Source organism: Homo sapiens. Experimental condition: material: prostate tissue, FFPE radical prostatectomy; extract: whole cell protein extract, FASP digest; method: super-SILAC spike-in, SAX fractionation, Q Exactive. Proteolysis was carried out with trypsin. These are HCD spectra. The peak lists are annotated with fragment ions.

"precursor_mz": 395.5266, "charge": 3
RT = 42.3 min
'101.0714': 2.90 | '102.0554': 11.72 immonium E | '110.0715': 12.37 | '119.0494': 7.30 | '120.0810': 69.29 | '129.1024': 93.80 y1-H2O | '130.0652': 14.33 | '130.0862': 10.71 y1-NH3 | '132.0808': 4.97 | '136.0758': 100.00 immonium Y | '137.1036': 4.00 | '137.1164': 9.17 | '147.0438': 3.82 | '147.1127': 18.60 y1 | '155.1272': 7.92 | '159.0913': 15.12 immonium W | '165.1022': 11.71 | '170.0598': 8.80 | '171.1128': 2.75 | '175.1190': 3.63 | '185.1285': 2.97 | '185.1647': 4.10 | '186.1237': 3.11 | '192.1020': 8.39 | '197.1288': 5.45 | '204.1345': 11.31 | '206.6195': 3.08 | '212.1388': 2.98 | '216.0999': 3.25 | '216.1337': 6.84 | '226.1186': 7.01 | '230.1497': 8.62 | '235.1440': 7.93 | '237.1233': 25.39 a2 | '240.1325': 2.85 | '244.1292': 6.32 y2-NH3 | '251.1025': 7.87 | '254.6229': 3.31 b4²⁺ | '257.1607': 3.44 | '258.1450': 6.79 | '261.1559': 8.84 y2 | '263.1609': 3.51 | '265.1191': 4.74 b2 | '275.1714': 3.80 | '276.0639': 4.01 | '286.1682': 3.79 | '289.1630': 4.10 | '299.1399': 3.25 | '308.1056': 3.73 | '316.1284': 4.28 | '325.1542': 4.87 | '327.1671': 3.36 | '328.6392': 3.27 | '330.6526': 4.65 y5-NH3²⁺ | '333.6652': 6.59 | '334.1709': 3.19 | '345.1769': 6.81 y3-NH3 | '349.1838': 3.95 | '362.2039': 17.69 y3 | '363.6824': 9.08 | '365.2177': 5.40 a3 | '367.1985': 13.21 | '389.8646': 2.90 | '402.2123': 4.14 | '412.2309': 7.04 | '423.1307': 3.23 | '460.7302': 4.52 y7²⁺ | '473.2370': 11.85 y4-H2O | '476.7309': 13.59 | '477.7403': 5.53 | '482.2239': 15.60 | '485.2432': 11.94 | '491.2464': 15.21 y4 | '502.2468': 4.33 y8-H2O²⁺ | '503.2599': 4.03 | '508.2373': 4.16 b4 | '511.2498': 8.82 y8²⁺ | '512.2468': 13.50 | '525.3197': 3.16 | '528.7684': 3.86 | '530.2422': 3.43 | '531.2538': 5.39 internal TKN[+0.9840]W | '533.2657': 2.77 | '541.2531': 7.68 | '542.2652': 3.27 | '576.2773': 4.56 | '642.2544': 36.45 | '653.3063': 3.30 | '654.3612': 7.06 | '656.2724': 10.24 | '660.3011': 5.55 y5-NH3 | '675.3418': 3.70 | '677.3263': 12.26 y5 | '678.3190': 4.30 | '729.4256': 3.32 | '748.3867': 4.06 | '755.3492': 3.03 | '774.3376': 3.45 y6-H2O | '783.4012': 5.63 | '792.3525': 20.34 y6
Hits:
1. YTKN[+0.9840]WETNK	0.99
Formula: C53H77N13O18
Precursor mass error: +5.9 ppm
Intensity explained: 45%
Measured neutral mass: 1183.558 Da
Order taken from the database: none